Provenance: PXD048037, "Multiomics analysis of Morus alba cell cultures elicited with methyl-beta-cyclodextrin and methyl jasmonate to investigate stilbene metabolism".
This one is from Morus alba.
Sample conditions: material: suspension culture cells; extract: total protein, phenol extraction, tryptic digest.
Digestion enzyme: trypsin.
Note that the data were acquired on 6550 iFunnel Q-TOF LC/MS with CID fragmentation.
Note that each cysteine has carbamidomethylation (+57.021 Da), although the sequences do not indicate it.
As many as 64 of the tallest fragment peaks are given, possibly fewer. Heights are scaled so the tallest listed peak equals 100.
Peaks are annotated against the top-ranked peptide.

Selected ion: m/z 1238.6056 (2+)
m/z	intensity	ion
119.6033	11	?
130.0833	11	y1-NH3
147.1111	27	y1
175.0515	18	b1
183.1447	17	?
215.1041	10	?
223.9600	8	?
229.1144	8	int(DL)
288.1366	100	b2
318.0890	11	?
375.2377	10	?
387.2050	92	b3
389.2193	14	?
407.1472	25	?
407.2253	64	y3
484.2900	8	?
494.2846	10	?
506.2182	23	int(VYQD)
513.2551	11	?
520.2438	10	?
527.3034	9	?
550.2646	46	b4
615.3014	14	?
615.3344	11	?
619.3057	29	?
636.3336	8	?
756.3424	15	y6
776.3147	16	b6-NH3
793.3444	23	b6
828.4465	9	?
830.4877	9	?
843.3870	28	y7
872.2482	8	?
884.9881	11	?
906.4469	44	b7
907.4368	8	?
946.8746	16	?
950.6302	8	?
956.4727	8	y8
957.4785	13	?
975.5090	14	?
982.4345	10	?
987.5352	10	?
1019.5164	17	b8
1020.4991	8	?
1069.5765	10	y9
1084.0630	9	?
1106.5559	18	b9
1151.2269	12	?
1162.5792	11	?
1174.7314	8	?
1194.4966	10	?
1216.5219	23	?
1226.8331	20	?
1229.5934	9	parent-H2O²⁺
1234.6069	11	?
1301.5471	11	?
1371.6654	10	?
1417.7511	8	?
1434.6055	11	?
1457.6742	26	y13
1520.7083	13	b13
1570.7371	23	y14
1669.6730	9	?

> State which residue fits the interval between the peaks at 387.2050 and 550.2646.
A difference of 163.0596 is observed; it matches tyrosine (Y), residue mass 163.0633.

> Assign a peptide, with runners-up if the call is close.
[+43.0058]-MLVYQDLLSGDELLSDSFPYK (probable)

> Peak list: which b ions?
b1, b2, b3, b4, b6, b7, b8, b9 and b13.